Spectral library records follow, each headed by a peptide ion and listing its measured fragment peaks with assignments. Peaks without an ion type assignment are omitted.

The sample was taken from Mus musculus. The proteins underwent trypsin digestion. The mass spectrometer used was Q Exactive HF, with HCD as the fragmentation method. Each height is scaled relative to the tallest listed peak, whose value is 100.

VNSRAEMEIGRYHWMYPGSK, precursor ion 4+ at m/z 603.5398
110.072 27 Imm-H
129.102 30 y1-H2O
130.086 17 y1-NH3
136.075 19 Imm-Y
147.112 21 y1
159.091 66 Imm-W
291.166 36 y3
388.219 88 y4
551.283 27 y5
657.328 18 b6
682.320 18 y6
691.321 16 y11²⁺
733.347 21 y18³⁺
747.864 17 y12²⁺
771.361 64 y19³⁺
772.370 100 b13²⁺
Probability correct: 0.99

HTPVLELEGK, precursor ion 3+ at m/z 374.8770
102.055 46 Imm-E
110.072 57 Imm-H
129.102 82 y1-H2O
130.086 49 y1-NH3
147.113 82 y1
204.136 76 y2
239.114 97 b2
315.166 54 y3-H2O
333.177 35 y3
417.225 39 b4-H2O
435.235 100 b4
446.261 45 y4
530.307 22 b5-H2O
557.292 32 y5-H2O
575.304 43 y5
Probability correct: 0.99

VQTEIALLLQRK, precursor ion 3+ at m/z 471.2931
102.055 31 Imm-E
129.102 100 y1-H2O
130.086 51 y1-NH3
147.113 91 y1
211.106 30 b2-NH3
228.134 52 b2
431.273 31 y3
544.356 76 y4
592.874 37 y10²⁺
648.390 44 y11-NH3²⁺
657.442 80 y5
770.524 58 y6
841.560 84 y7
954.646 28 y8
Probability correct: 0.99